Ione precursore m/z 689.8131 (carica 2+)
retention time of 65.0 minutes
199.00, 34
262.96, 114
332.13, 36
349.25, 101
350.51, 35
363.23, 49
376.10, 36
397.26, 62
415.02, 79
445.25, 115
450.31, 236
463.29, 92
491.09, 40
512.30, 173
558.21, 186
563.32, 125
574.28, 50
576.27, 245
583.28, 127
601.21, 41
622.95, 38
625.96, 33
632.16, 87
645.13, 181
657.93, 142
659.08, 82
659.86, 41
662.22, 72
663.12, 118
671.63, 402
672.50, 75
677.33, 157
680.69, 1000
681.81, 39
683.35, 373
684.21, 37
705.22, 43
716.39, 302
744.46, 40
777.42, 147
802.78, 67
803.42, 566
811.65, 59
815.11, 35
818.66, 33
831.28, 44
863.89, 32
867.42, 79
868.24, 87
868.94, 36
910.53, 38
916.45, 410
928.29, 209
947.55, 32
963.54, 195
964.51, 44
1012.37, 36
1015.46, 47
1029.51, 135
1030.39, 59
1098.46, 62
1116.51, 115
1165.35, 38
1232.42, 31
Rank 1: M(+15.99)DSLLSGFYSDK
Assignment confidence: 0.99
Mods: oxidation on M1
Calculated monoisotopic mass: 1377.6122 Da
Error: -0.4 ppm
Matched intensity: 51%
Backbone bonds with an ion: 8 of 11
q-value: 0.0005
Source protein: Putative multiple sugar transport system substrate-binding protein (SAMN02745229_01101, A0A1M5WNV7)
Location: 245-256
Neutral mass: 1377.612 Da
Residues the ladder does not order: M1-D2, G7-F8, S10-D11
Interpreted peaks:
680.69  precursor-H2O 2+
803.42  y7
916.45  y8
716.39  y6
576.27  b5
558.21  b5-H2O
645.13  b6-H2O
512.30  y4
1029.51  y9
663.12  b6
1116.51  y10
445.25  b4-H2O
262.96  b2
349.25  y3
463.29  b4
867.42  b8
1098.46  y10-H2O
1232.42  b11

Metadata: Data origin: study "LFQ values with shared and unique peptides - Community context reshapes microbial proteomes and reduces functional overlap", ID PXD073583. Cell pellets sonicated, proteins separated by SDS-PAGE with in-gel digestion, or S-Trap plus basic pH reversed-phase fractionation for pairwise pellets; supernatants enriched with StrataClean beads then gel. C18 nanoLC, CID data-dependent MS/MS on LTQ Orbitrap, Velos Pro or Elite. Sample details: medium: YCFA medium. The digesting enzyme was trypsin. The fragmentation method was CID. Fragments were measured at unit resolution, so match them within 0.5 m/z.